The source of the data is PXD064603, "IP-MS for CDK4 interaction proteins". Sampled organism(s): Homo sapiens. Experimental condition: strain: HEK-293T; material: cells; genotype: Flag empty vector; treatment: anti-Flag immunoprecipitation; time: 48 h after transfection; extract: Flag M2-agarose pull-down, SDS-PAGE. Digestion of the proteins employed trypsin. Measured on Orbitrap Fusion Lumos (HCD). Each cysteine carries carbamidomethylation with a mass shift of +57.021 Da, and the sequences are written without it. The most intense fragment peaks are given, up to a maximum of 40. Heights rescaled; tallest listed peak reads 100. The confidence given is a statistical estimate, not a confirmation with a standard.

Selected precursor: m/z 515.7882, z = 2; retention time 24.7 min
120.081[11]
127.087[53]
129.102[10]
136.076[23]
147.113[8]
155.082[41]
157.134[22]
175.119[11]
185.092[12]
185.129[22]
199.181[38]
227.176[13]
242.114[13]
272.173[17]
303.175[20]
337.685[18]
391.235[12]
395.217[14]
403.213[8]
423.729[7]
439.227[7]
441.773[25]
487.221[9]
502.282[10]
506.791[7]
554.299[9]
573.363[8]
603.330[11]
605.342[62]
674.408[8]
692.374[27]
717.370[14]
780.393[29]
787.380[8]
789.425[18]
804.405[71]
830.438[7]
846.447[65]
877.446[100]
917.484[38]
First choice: LAGPSPYLGR
Confidence: almost certain
Mods: none
Theoretical neutral mass: 1029.5607 Da
Backbone bonds with an ion: 6 of 9
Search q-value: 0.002
Protein match: Endonuclease/exonuclease/phosphatase family domain-containing protein 1 (EEPD1, Q7L9B9)
Location: 381-390
Fragment ions:
m/z 136.076: imm(Y)
m/z 157.134: a2
m/z 175.119: y1
m/z 185.129: b2
m/z 242.114: int. GPS
m/z 303.175: y5++
m/z 337.685: y6-H2O++
m/z 395.217: y7++
m/z 423.729: y8++
m/z 605.342: y5
m/z 692.374: y6
m/z 789.425: y7
m/z 846.447: y8
m/z 917.484: y9